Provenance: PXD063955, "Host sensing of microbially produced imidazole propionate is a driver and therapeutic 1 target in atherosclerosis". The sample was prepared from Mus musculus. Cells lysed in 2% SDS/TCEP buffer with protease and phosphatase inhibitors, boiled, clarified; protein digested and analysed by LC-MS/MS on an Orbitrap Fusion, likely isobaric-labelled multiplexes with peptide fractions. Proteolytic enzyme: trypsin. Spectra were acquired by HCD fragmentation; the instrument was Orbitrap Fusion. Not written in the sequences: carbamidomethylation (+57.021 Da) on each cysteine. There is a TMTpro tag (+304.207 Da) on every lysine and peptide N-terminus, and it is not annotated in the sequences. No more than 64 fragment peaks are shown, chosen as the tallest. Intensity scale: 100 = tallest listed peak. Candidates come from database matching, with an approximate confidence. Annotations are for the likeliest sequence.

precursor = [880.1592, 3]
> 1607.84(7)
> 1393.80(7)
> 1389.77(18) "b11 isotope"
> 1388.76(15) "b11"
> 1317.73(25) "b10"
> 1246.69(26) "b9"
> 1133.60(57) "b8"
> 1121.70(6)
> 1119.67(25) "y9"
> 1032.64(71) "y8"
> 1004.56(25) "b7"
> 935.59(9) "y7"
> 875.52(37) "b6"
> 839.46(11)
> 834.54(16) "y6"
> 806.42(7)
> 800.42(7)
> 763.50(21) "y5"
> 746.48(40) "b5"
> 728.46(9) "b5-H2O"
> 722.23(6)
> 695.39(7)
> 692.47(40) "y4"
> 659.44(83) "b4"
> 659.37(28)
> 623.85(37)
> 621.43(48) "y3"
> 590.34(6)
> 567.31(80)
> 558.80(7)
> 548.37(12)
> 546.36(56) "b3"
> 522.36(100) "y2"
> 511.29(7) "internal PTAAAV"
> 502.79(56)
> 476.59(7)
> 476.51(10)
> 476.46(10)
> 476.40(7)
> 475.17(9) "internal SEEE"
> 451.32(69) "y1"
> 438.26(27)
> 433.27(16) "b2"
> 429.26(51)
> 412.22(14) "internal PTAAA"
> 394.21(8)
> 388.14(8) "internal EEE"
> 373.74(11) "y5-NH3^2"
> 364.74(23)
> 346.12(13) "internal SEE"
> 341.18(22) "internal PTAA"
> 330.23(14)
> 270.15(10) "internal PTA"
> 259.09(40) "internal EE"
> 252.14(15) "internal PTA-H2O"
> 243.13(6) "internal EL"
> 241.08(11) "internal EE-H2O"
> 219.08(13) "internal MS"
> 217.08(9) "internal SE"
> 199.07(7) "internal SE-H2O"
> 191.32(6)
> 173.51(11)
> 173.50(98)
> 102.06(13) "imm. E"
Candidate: GAILSEEELAAMSPTAAAVAK, near certain
Mods: only the fixed ones
Intensity explained: 65%
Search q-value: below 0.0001
Protein: Nucleoprotein TPR (Tpr, F6ZDS4)
Protein positions: 441-461
Observed mass: 2637.456 Da